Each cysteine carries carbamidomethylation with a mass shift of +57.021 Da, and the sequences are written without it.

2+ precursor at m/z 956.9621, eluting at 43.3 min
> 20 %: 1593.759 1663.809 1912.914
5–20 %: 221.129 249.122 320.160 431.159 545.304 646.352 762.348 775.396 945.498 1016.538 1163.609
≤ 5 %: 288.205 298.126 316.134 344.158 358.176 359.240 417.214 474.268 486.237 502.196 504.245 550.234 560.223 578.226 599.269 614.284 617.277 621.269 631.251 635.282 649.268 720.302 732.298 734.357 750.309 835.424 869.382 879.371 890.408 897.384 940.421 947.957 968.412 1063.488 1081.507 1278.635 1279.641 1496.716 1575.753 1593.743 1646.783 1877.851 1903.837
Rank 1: TFAPSMDFALGETADAIR 0.99
Elemental formula: C84H129N21O28S | Mass error: +3.1 ppm | Cleavages seen: 15 of 17 | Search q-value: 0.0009 | Protein match: Isovaleryl-CoA dehydrogenase, mitochondrial (CCNA_02254, A0A0H3C9D3) | Position in protein: 4-21 | Organism: Caulobacter vibrioides | Neutral mass: 1911.910 Da | Specificity: one end was not made by the enzyme | Residues whose order the peaks leave open: T1-F2, I17-R18
Fragment annotation: 221.129: a2, 249.122: b2, 288.205: y2, 316.134: internal-PSM, 320.160: b3, 359.240: y3, 417.214: b4, 431.159: internal-PSMD, 474.268: y4, 486.237: b5-H2O, 504.245: b5, 545.304: y5, 578.226: internal-PSMDF, 617.277: b6-H2O, 635.282: b6, 646.352: y6, 649.268: internal-PSMDFA, 732.298: b7-H2O, 750.309: b7, 775.396: y7, 869.382: a8, 879.371: b8-H2O, 897.384: b8, 940.421: a9, 945.498: y9, 947.957: precursor-H2O(2+), 968.412: b9, 1016.538: y10, 1063.488: b10-H2O, 1081.507: b10, 1163.609: y11, 1278.635: y12, 1496.716: y14, 1575.753: y15-H2O, 1593.759: y15, 1646.783: y16-H2O, 1912.914: precursor

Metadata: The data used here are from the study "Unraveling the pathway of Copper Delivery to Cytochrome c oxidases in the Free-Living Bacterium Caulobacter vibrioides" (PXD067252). The sample material stems from Caulobacter vibrioides NA1000. Conditions of this sample: strain: NA1000; material: whole cells. Enzyme used for proteolysis: trypsin. Instrument = timsTOF Pro.